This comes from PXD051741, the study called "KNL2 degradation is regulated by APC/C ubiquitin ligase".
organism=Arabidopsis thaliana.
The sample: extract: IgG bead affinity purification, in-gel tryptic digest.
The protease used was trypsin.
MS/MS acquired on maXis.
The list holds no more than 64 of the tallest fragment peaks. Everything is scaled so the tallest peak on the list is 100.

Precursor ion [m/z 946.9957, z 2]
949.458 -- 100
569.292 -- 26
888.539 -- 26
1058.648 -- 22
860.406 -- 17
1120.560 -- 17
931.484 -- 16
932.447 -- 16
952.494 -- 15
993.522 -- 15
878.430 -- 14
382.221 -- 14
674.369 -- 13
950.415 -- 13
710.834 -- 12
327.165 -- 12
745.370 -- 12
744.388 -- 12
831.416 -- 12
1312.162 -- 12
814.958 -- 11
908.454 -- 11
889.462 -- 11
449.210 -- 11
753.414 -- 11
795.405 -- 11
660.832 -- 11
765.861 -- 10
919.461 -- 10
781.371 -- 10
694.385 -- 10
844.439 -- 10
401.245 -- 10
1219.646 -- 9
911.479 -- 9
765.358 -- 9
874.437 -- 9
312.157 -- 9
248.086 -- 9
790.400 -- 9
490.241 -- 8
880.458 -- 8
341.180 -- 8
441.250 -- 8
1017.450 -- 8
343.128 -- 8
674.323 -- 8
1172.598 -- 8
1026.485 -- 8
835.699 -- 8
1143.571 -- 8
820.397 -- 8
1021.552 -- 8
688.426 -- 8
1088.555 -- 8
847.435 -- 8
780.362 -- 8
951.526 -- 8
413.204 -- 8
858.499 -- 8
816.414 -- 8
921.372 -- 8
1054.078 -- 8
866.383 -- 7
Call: M[+15.9949]SEITQEGISLVEVITK, uncertain
Fragment ions: b4-CH4SO+ 413.20; y6+ 688.43; y8+ 888.54; y10+ 1058.65